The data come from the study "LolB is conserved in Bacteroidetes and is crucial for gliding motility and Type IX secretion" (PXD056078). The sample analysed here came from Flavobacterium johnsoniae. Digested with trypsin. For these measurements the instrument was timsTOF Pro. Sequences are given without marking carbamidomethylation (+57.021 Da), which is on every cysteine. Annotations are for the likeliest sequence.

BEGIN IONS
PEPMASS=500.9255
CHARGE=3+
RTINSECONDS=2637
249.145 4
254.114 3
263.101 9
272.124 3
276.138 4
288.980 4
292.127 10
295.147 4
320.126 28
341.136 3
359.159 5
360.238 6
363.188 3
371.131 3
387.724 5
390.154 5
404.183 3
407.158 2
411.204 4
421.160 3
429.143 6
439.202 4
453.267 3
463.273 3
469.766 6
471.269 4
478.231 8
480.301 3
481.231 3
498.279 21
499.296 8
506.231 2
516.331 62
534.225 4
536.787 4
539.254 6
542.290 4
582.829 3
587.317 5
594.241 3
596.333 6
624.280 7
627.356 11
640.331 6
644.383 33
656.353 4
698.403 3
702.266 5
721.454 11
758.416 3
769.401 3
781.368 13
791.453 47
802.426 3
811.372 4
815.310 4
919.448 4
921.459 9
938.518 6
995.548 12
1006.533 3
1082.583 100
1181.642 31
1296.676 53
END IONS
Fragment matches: 360.238 (y3 +GKR), 516.331 (y5 +GV), 644.383 (y6 +Q), 791.453 (y7 +F), 938.518 (y8 +F), 469.766 (y8(2+)), 995.548 (y9 +G), 498.279 (y9(2+)), 1082.583 (y10 +S), 1181.642 (y11 +V), 1296.676 (y12 +D), 320.126 (b3 +GFD), 506.231 (b5 +VS), 499.296 (y5-NH3), 627.356 (y6-NH3), 387.724 (y7-NH3(2+)), 640.331 (y12-NH3(2+)), 292.127 (a3), 478.231 (a5), 276.138 (FQ internal), 295.147 (FF internal), 359.159 (DVSG internal), 439.202 (SGFF internal)
Matches:
1) GFDVSGFFQGVGKR, near certain, 99%
Elemental formula: C69H101N19O19
Monoisotopic mass: 1499.7521 Da
Precursor error: +1.7 ppm
Bonds covered: 9 of 13
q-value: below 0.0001
From protein: TonB-linked outer membrane protein, SusC/RagA family (SAMN05444388_102376, A0A1M5J463)
Residues whose order the peaks leave open: G1-F2, G10-V11, G12-R14